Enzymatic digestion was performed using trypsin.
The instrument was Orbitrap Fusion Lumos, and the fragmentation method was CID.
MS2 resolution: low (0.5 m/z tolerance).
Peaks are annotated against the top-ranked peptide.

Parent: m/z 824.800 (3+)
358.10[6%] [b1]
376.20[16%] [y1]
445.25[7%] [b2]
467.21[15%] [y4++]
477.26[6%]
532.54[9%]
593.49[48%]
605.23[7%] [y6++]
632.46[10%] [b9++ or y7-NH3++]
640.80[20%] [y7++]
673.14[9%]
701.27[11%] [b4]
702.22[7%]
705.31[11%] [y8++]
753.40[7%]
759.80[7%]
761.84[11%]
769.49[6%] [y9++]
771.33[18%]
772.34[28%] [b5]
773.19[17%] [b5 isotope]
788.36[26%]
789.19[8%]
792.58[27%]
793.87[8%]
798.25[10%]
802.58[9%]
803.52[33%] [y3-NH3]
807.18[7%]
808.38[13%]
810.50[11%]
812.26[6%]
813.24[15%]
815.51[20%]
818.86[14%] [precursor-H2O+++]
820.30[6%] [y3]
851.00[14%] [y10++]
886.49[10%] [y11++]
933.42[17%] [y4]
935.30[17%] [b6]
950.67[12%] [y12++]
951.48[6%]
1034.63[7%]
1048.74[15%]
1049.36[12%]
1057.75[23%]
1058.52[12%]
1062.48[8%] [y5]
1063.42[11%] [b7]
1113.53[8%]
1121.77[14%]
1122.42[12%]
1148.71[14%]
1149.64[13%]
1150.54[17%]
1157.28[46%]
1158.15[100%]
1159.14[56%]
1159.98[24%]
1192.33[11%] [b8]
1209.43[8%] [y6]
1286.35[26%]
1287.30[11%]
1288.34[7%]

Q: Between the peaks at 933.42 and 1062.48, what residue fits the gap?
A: A gap of 129.06 fits glutamate (E), residue mass 129.04.

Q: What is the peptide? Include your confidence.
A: (+229.16)-QSQQAYQEAFEISK(+229.16)K(+229.16)
Conf.: secure, 99%

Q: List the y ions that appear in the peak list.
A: y1, y3, y4, y5, y6, y7, y8, y9, y10, y11 and y12.

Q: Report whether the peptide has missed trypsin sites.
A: Cleavage was missed after K14, for a total of 1.

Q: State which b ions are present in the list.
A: b1, b2, b4, b5, b6, b7 and b8.

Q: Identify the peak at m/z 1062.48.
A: m/z 1062.48 is labelled y5, which refers to the last 5 residues (EISKK), charge 1+.